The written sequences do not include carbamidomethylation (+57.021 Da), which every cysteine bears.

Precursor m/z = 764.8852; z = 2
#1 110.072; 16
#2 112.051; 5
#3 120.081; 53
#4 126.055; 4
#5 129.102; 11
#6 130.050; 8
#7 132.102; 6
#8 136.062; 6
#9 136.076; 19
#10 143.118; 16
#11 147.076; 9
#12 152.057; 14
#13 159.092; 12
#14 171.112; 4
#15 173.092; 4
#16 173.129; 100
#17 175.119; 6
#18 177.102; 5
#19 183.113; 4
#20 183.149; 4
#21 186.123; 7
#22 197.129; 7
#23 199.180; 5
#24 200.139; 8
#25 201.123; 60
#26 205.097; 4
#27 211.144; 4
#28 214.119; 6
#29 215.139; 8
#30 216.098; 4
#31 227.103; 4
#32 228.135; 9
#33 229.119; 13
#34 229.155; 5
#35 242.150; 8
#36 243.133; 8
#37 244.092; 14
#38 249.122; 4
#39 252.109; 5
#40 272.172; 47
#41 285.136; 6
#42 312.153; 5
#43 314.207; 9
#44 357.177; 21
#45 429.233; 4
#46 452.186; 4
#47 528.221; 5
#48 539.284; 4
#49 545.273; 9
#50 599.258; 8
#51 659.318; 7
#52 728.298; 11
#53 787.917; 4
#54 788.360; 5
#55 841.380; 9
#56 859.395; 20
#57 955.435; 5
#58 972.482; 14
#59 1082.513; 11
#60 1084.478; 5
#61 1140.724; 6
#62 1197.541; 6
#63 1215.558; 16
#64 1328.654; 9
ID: SILDQLAENHFEL (confident, 99%)
Chemical formula: C68H105N17O23; Theoretical neutral mass: 1527.7569 Da; Mass error: -0.7 ppm; Share of listed intensity explained: 62%; Backbone bonds with an ion: 9 of 12; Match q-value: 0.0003; Source protein: Multifunctional protein CAD (Cad, B2RQC6); Taxon: Mus musculus; Measured neutral mass: 1527.756 Da; Order not fixed by the main ion series: S1-I2, H10-E12
Peak identities:
173.129	a2
201.123	b2
120.081	immonium F
357.177	internal-LDQ
859.395	y7
110.072	immonium H
1215.558	y10
244.092	internal-DQ
972.482	y8
229.119	internal-LD
1082.513	y9-18
1328.654	y11
841.380	y7-18
545.273	y4
314.207	b3
243.133	y2-18
242.150	internal-QL
659.318	y5
285.136	internal-HF
132.102	y1
1197.541	y10-18
788.360	y6
955.435	y8-17
252.109	internal-NH
528.221	internal-ENHF
216.098	internal-DQ-28
183.113	b2-18
429.233	b4
539.284	b5-18
452.186	internal-AENH

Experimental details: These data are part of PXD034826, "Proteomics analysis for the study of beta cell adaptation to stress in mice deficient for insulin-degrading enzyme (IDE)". The specimen is from Mus musculus. Sample details: strain: NOD; material: pancreatic islets. Digestion protease: trypsin. Spectra were acquired on timsTOF. Note that fragments of known charge are reported as if singly charged.